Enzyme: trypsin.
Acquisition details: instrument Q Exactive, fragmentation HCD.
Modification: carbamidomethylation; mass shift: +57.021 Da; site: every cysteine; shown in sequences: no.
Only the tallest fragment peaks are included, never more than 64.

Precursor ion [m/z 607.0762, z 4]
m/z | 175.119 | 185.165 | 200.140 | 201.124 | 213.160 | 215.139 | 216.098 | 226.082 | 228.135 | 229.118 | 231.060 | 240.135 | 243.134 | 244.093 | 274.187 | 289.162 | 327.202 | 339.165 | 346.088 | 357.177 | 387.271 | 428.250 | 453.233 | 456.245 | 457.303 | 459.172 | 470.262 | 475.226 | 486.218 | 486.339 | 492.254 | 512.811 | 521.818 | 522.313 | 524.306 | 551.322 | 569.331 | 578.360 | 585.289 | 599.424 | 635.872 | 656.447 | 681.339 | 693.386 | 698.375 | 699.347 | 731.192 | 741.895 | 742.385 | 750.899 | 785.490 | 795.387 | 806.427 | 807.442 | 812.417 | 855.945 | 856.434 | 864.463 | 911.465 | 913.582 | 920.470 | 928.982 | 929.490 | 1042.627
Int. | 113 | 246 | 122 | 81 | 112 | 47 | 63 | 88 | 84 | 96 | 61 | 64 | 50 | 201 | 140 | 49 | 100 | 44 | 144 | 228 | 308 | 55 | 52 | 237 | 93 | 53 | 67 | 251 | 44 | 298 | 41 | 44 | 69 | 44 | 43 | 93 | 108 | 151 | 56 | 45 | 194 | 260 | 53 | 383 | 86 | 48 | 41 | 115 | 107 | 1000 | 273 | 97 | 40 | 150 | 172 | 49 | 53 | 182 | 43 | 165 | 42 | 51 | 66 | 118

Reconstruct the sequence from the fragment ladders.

Converting the precursor at m/z 607.0762 (4+) to neutral mass gives 2424.276 Da.

Stepping through the y ions from the C-terminus, beginning from water plus a proton (19.018):
y1 175.119: +156.101 = R
y2 274.187: +99.068 = V
y3 387.271: +113.084 = L/I
y4 486.339: +99.068 = V
y5 599.424: +113.085 = L/I
y6 656.447: +57.023 = G
y7 785.490: +129.043 = E
y8 913.582: +128.092 = K
y9 1042.627: +129.045 = E
Taking the last y ion from MH+ leaves 1382.66 = unidentified residues

b ladder as read from the N-terminus, with a proton (1.007) as the base:
b2 213.160: +212.153 = perhaps L/I + V (order unknown)
b3 327.202: +114.042 = N
b4 456.245: +129.043 = E
b5 569.331: +113.086 = L/I
b6 698.375: +129.044 = E
b7 812.417: +114.042 = N

Given the precursor mass, the b ion at 812.417 and the y ion at 1042.627 break bonds that are 571.25 apart: unidentified residues

Partial sequence: [212.153 Da]NELEN[571.25 Da]EKEGLVLVR. Any L could be I.

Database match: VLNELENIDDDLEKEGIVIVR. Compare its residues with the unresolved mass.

212.153 = VL (calculated 212.152)
571.25 = IDDDL (calculated 571.249)
Total: 2424.275 Da calculated, 2424.276 Da from the precursor.

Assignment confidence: 0.99
Fragment ions:
750.899 y13²⁺
693.386 y12²⁺
387.271 y3
486.339 y4
785.490 y7
656.447 y6
185.165 a2
456.245 b4
357.177 int(LNE)
244.093 int(NE)
635.872 y11²⁺
864.463 y15²⁺
812.417 b7
913.582 y8
578.360 y10²⁺
807.442 y14²⁺
346.088 int(DDD)
274.187 y2
200.140 int(LN-CO)
1042.627 y9
741.895 y13-H2O²⁺
175.119 y1
213.160 b2
569.331 b5
742.385 y13-NH3²⁺
327.202 b3
795.387 b7-NH3
229.118 int(ID)
551.322 b5-H2O
226.082 int(NE-H2O)
698.375 b6
228.135 int(LN)
201.124 int(ID-CO)
521.818 y9²⁺
470.262 int(LNEL)
929.490 y16²⁺ M+1
216.098 int(NE-CO)
231.060 int(DD)
428.250 a4
681.339 b6-NH3
459.172 int(IDDD)
928.982 y16²⁺
243.134 int(EL)
855.945 y15-NH3²⁺
215.139 int(EL-CO)
599.424 y5
512.811 y9-H2O²⁺
339.165 int(LNE-H2O)
486.218 int(NELE)
920.470 y16-NH3²⁺